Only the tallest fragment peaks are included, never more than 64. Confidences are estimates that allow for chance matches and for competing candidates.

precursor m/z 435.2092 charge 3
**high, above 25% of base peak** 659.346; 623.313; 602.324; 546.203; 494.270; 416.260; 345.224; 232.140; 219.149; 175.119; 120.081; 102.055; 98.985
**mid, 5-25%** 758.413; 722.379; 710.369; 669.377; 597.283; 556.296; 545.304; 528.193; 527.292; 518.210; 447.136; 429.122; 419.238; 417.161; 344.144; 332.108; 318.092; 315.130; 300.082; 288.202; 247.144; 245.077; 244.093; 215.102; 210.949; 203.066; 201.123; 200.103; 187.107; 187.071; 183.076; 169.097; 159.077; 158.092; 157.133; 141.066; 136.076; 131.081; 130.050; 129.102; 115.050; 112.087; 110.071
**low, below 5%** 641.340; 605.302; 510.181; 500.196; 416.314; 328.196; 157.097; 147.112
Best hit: VN(deam)SDEVGGEALGR - almost certain
Modifications: deamidation on N2
Elemental formula: C52H86N16O23
Precursor mass error: +0.5 ppm
Intensity explained: 50%
Bond coverage: 10 of 12
Neutral mass: 1302.606 Da
Order taken from the database: V1-N2, S3-D4
Peak assignments:
102.055 imm E
112.087 imm R-NH3
158.092 y1-NH3
175.119 y1
187.107 a2
215.102 b2
232.140 y2
244.093 int GGE
300.082 int N(deam)SD-H2O
315.130 int GGEA
318.092 int N(deam)SD
328.196 y3-NH3
332.108 int SDE
344.144 int DEV
345.224 y3
416.260 y4
417.161 b4
447.136 int N(deam)SDE
518.210 a5
527.292 y5-H2O
528.193 b5-H2O
545.304 y5
546.203 b5
602.324 y6
641.340 y7-H2O
659.346 y7
758.413 y8

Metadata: The sample was digested using trypsin. Source instrument: Q Exactive Plus.